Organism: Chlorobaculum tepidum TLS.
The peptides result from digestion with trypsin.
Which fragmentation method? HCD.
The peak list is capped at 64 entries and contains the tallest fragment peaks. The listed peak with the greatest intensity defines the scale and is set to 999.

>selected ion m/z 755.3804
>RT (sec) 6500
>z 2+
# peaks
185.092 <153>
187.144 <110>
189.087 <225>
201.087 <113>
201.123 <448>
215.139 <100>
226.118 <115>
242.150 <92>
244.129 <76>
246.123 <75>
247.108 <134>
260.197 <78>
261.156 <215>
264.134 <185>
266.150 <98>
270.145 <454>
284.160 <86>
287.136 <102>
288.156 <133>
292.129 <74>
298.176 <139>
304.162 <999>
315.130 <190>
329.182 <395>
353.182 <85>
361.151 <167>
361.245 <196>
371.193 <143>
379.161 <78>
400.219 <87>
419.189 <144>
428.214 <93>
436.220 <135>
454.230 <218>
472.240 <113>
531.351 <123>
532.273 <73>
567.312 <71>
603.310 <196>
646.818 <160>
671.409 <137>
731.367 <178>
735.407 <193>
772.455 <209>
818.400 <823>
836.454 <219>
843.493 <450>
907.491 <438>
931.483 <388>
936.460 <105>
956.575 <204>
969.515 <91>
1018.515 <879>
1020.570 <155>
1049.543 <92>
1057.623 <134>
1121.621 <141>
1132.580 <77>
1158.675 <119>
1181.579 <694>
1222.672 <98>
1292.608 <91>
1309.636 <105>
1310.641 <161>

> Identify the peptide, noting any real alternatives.
SIQYSISQAIDER
How sure: 99%

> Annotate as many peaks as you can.
y2: 304.162
y9: 1018.515
y7: 818.400
y10: 1181.579
b2: 201.123
b3: 329.182
y8: 931.483
y5: 603.310
internal QY-CO: 264.134
y6: 731.367
internal QYS-H2O: 361.151
y11+i: 1310.641
y3: 419.189
y11: 1309.636
y2-NH3: 287.136
internal QAID: 428.214
internal IQ: 242.150
y11-NH3: 1292.608
internal ISQA: 400.219
internal QYS: 379.161
internal QY: 292.129
y4: 532.273
Probable second peptide in the scan: TSVTTIATGM(ox)GITLK (2+, m/z 755.41): b2 189.087, y2 260.197, b3 288.156, y3 361.245, y5 531.351, y7 735.407, y8 836.454, y9 907.491, y10 1020.570, y11 1121.621, y12 1222.672